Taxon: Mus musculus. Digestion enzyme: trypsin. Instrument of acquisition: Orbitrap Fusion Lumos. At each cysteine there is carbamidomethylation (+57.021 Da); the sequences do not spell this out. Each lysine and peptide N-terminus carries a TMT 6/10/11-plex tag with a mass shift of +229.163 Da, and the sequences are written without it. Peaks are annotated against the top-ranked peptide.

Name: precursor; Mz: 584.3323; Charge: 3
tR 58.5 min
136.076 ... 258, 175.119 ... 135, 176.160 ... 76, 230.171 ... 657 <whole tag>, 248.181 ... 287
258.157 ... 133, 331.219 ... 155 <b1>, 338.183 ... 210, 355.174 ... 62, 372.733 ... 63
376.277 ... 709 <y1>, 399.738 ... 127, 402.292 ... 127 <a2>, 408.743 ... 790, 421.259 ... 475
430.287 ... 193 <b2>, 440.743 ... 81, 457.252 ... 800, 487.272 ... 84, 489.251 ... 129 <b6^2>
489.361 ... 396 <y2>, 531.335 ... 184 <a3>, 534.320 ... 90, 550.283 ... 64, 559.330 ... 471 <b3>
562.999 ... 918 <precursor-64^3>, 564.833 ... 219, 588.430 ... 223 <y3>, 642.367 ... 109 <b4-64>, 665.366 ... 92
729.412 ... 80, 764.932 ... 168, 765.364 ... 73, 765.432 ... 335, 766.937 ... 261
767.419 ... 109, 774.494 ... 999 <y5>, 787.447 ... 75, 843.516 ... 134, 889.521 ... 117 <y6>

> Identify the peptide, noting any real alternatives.
- TVEM[Oxidation]RDGEVIK (almost certain, 99%)

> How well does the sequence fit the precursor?
Calc. m/z 584.3306, error +2.9 ppm.